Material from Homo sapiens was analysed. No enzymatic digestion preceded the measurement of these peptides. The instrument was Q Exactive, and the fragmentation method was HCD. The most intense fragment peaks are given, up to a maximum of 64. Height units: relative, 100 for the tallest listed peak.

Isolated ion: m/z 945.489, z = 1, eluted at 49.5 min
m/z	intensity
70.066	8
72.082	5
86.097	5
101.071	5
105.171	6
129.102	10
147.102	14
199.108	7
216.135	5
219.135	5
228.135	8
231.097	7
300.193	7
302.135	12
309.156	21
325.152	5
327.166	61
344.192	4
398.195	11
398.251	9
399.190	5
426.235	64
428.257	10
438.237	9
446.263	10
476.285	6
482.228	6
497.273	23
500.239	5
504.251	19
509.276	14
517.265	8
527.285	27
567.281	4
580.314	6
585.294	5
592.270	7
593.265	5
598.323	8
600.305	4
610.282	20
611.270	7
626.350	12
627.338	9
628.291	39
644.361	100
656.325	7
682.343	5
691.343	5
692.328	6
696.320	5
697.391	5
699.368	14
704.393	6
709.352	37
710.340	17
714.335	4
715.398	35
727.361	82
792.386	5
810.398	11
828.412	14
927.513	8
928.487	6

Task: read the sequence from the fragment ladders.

Neutral mass 944.482 Da (precursor m/z 945.489, 1+).

y series (read from the C-terminus; start 19.018, water plus a proton):
y2 219.135: +200.117 = a mass that would fit L/I + S, or T + V
y4 446.263: +227.128 = a mass that would fit A + R, or L/I + N, or Q + V
y6 644.361: +198.098 = a mass that would fit P + T
y7 715.398: +71.037 = A
From the final y ion to the full peptide (MH+): 230.09 = a mass that would fit E + T, or M + V

Stepping through the b ions from the N-terminus, beginning from a proton (1.007):
b2 231.097: +230.090 = a mass that would fit E + T, or M + V
b3 302.135: +71.038 = A
b4 399.190: +97.055 = P
b5 500.239: +101.049 = T
b6 628.291: +128.052 = Q
b7 727.361: +99.070 = V
b8 828.412: +101.051 = T
Beyond the last b ion, up to the whole peptide (MH+, less water): 99.07 = V

Reading, N- to C-terminus: (230.090 Da)APTQVTV (unresolved stretches are given as masses).

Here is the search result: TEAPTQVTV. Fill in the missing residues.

The gap of 230.090 is TE, calculated 230.090.
Whole peptide: calculated 944.481 Da, measured 944.482.

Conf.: 99%
Marked peaks:
219.135 → y2
446.263 → y4
644.361 → y6
715.398 → y7
231.097 → b2
302.135 → b3
399.190 → b4
500.239 → b5
628.291 → b6
727.361 → b7
828.412 → b8
300.193 → y3-H2O
428.257 → y4-H2O
626.350 → y6-H2O
627.338 → y6-NH3
697.391 → y7-H2O
482.228 → b5-H2O
610.282 → b6-H2O
611.270 → b6-NH3
709.352 → b7-H2O
710.340 → b7-NH3
810.398 → b8-H2O
699.368 → a7
199.108 → int PT
228.135 → int QV
309.156 → int PTQ-H2O
327.166 → int PTQ
426.235 → int PTQV
527.285 → int PTQVT
70.066 → immonium P
72.082 → immonium V
101.071 → immonium Q